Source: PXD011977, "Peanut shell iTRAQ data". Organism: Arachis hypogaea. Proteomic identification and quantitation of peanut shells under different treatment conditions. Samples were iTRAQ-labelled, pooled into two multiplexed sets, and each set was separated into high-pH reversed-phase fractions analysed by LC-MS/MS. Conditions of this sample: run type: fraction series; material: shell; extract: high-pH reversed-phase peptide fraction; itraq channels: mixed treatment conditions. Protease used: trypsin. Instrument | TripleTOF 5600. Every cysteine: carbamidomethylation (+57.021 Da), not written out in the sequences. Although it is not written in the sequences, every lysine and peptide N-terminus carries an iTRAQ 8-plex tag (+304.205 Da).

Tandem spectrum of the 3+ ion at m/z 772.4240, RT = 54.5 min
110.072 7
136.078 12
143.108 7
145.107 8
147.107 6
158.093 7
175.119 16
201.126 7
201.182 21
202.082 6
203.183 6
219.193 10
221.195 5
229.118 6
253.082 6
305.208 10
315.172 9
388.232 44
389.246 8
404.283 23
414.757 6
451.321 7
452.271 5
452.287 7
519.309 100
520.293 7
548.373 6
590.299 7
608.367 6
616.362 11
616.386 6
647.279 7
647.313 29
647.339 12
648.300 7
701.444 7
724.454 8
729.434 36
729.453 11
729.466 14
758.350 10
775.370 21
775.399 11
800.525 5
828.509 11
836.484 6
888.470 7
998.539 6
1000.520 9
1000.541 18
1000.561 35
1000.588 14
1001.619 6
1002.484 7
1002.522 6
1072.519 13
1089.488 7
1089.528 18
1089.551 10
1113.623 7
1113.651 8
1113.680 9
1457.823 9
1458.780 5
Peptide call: VDPLVGDLLSNLQGSDGGVR
Estimated confidence: 99%
Molecular formula: C92[13C]7H167N28[15N]O34 | Backbone bonds with an ion: 15 of 19 | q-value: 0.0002 | Residues whose order the peaks leave open: G6-D7, S15-D16, G17-V19
Interpreted peaks: 175.119 y1, 388.232 y4, 590.299 y6, 647.313 y7, 775.370 y8, 888.470 y9, 1002.484 y10, 1089.528 y11, 404.283 b1, 519.309 b2, 616.362 b3, 729.453 b4, 828.509 b5, 1000.561 b7, 1113.651 b8, 158.093 y1-NH3, 758.350 y8-NH3, 1072.519 y11-NH3, 800.525 a5, 201.126 int LS, 202.082 int SN, 229.118 int DL